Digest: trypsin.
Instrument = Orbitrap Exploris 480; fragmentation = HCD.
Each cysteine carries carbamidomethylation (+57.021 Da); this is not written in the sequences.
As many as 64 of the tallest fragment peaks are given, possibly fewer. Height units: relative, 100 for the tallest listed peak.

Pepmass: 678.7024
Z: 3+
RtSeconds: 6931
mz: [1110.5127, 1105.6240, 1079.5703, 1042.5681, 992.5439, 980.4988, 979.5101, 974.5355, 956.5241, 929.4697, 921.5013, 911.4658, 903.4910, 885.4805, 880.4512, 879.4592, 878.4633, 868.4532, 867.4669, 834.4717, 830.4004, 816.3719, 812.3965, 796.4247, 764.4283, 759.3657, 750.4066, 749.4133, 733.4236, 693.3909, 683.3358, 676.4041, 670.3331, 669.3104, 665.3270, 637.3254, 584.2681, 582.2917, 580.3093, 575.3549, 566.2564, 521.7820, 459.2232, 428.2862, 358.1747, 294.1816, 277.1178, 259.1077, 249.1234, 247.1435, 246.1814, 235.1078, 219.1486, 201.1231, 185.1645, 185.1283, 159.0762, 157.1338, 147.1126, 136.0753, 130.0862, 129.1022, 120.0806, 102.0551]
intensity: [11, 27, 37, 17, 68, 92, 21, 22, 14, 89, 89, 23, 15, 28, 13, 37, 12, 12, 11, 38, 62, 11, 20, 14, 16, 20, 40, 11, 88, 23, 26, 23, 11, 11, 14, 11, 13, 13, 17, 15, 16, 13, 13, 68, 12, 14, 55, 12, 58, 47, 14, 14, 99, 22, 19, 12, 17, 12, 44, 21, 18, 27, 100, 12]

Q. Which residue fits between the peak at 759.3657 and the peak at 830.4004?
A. The two peaks differ by 71.0347; this matches alanine (A), residue mass 71.0371.

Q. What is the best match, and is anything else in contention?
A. FVTGPEGAAVIASTGTFPALK
Estimated probability: 0.99

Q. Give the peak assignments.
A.
102.0551  imm E
120.0806  imm F
129.1022  y1-H2O+
130.0862  y1-NH3+
147.1126  y1+
157.1338  IA-CO internal
159.0762  TG internal
185.1283  IA internal
201.1231  VT internal
219.1486  a2+
247.1435  b2+
249.1234  TF internal
428.2862  y4+
575.3549  y5+
676.4041  y6+
693.3909  y15-H2O++
733.4236  y7+
759.3657  b8+
812.3965  b9-H2O+
830.4004  b9+
834.4717  y8+
885.4805  y19-H2O++
903.4910  y9-H2O+
911.4658  b10-H2O+
921.5013  y9+
929.4697  b10+
974.5355  y10-H2O+
992.5439  y10+
1105.6240  y11+

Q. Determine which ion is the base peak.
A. That's imm F at m/z 120.0806, in other words the immonium ion of phenylalanine.

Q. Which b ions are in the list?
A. b2, b8, b9 and b10.

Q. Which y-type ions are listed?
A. y1, y4, y5, y6, y7, y8, y9, y10 and y11.

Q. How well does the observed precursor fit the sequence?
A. The theoretical value, m/z 678.7017, yields a relative error of +1.0 ppm.